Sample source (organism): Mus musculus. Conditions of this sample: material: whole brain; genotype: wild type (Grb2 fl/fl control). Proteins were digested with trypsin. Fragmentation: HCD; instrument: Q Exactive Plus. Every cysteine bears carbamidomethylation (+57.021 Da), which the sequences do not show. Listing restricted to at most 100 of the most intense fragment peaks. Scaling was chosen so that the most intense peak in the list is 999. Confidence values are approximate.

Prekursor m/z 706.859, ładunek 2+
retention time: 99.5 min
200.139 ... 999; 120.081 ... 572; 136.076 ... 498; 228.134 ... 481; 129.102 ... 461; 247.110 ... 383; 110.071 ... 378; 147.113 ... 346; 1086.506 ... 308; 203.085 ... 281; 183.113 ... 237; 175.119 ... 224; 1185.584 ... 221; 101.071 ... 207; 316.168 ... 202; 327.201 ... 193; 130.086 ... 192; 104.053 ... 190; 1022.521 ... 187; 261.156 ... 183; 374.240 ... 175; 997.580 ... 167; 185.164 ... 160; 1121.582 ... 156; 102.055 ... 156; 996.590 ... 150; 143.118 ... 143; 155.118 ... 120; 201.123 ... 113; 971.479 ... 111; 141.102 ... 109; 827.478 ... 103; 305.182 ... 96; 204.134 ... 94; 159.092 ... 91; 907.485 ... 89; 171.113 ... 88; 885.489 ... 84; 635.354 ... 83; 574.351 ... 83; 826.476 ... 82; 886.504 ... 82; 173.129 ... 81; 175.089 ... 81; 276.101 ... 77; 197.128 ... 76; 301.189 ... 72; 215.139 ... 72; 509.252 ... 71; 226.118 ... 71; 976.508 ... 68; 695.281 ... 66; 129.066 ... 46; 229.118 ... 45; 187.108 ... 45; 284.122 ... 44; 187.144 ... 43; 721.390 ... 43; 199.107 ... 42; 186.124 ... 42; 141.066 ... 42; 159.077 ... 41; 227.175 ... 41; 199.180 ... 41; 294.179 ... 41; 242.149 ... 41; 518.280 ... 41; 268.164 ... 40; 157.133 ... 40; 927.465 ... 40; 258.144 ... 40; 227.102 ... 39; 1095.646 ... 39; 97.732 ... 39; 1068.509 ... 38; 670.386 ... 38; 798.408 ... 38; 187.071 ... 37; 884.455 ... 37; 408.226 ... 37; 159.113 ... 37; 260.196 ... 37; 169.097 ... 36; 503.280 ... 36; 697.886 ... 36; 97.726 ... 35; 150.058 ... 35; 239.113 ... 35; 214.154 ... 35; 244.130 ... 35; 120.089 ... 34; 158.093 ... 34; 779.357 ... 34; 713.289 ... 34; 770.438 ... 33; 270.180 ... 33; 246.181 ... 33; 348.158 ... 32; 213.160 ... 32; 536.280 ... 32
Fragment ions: a2 (200.139) | imm(Y) (136.076) | b2 (228.134) | y1-H2O (129.102) | y1 (147.113) | y9 (1086.506) | y10 (1185.584) | b3 (327.201) | y1-NH3 (130.086) | imm(M) (104.053) | y2 (261.156) | y3 (374.240) | y10-CH4SO (1121.582) | y8 (971.479) | y8-CH4SO (907.485) | y5 (574.351) | y6 (721.390) | y9-H2O (1068.509) | y7 (884.455) | y2-NH3 (244.130) | internal M[Oxidation]SI (348.158)
Candidate peptides:
1) NLVDSYM[Oxidation]SIINK, high
Modifications: oxidation on M7; Bond coverage: 9 of 11; Precursor neutral mass: 1411.703 Da; Residues the ladder does not order: N1-L2, S8-I9
Likely co-fragmented peptide: MALVGLGVSHSVLK (2+), giving b2 (203.085) | y2 (260.196) | b3 (316.168) | y6 (670.386) | y8 (826.476) | y11 (1095.646)